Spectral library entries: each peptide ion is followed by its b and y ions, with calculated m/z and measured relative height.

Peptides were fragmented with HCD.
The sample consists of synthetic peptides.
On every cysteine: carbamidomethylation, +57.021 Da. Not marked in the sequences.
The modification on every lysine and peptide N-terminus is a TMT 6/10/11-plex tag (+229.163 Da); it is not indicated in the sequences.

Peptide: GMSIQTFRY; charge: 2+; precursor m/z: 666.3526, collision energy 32
182.08 <12> y1 / 287.19 <22> b1 / 338.18 <11> y2 / 418.23 <23> b2 / 485.25 <13> y3 / 505.26 <44> b3 / 575.82 <83> b8²⁺ / 586.30 <11> y4 / 618.35 <88> b4 / 714.36 <15> y5
746.41 <100> b5 / 827.44 <14> y6 / 847.45 <69> b6 / 914.47 <29> y7 / 994.52 <25> b7 / 1045.51 <14> y8

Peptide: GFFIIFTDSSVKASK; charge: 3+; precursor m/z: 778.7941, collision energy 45
287.19 <40> b1 / 376.28 <18> y1 / 434.26 <64> b2 / 446.31 <4> y4²⁺ / 463.31 <22> y2 / 495.84 <3> y5²⁺ / 534.34 <26> y3 / 581.33 <100> b3 / 582.87 <11> y7²⁺ / 640.38 <1> y8²⁺
690.91 <2> y9²⁺ / 694.41 <72> b4 / 764.44 <3> y10²⁺ / 807.50 <31> b5 / 820.98 <1> y11²⁺ / 891.60 <9> y4 / 901.02 <1> b12²⁺ / 954.57 <8> b6 / 990.67 <2> y5 / 1055.61 <2> b7
1077.70 <2> y6 / 1164.74 <4> y7 / 1170.64 <7> b8 / 1257.67 <2> b9 / 1279.76 <2> y8 / 1344.70 <2> b10 / 1380.81 <2> y9 / 1527.88 <2> y10

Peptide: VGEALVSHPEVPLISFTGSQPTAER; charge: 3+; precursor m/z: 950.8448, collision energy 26
175.12 <3> y1 / 329.24 <2> b1 / 511.80 <16> b8²⁺ / 515.30 <2> b3 / 573.30 <7> y5 / 586.34 <1> b4 / 624.84 <40> b10²⁺ / 674.38 <100> b11²⁺ / 699.42 <3> b5 / 701.36 <2> y6
722.90 <4> b12²⁺ / 752.39 <10> y14²⁺ / 779.45 <14> b13²⁺ / 788.39 <2> y7 / 798.49 <6> b6 / 801.93 <2> y15²⁺ / 835.99 <18> b14²⁺ / 845.41 <7> y8 / 879.50 <5> b15²⁺ / 885.52 <11> b7
914.98 <16> y17²⁺ / 946.46 <8> y9 / 953.04 <2> b16²⁺ / 983.51 <2> y18²⁺ / 1003.56 <4> b17²⁺ / 1022.58 <15> b8 / 1027.02 <1> y19²⁺ / 1032.07 <1> b18²⁺ / 1075.59 <1> b19²⁺ / 1093.53 <5> y10
1139.62 <3> b20²⁺ / 1180.56 <14> y11 / 1293.64 <4> y12 / 1347.75 <4> b11 / 1406.73 <1> y13 / 1503.78 <27> y14 / 1602.85 <2> y15 / 1828.94 <3> y17